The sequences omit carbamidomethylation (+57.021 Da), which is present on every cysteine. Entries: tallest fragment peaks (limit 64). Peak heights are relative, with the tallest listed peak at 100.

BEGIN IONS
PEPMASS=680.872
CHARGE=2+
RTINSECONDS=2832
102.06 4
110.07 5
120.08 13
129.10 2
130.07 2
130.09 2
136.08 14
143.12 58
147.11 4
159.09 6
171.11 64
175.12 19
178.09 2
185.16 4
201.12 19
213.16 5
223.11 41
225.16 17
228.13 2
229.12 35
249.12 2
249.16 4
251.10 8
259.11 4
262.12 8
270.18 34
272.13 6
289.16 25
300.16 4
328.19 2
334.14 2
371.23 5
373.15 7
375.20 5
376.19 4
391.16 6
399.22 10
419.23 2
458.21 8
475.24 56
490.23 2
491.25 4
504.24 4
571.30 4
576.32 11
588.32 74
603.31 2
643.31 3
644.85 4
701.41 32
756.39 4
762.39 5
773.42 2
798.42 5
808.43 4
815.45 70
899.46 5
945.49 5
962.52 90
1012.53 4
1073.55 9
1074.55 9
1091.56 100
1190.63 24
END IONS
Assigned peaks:
1091.56: y8
962.52: y7
588.32: y4
815.45: y6
171.11: b2
143.12: a2
475.24: y3
229.12: internal VE
270.18: b3
701.41: y5
289.16: y2
1190.63: y9
201.12: internal VE-CO
175.12: y1
120.08: immonium F
399.22: b4
1074.55: y8-H2O iso1
1073.55: y8-H2O
262.12: internal FN
373.15: internal EFN-H2O
159.09: immonium W
391.16: internal EFN
272.13: y2-NH3
371.23: a4
798.42: y6-NH3
375.20: internal FNI
945.49: y7-NH3
213.16: internal LV
756.39: b7-NH3
571.30: y4-NH3
376.19: internal VEF
102.06: immonium E
504.24: internal EFNI
185.16: internal LV-CO
643.31: b6-NH3
228.13: internal NI
490.23: internal VEFN
773.42: b7
Rank 1: GLVEFNILWNR
Probability: 0.99
Next best: none
Modified residues: none | Chemical formula: C64H97N17O16 | Calculated mass: 1359.7299 Da | Matched intensity: 83% | Cleavages seen: 9 of 10 | Protein: Calpain-1 catalytic subunit (CAPN1, P07384) | Location: 606-616 | Taxon: Homo sapiens | Observed mass: 1359.729 Da | Order taken from the database: G1-L2

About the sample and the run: Species sampled: Homo sapiens. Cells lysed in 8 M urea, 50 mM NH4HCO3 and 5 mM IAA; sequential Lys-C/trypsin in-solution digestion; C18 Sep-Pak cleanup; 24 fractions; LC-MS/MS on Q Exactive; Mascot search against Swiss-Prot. Sample details: run type: fraction series; strain: MHCC97H; material: cells; health: hepatocellular carcinoma; method: Q Exactive, data-dependent LC-MS/MS; fraction: fraction 18. Fragmentation mode: HCD.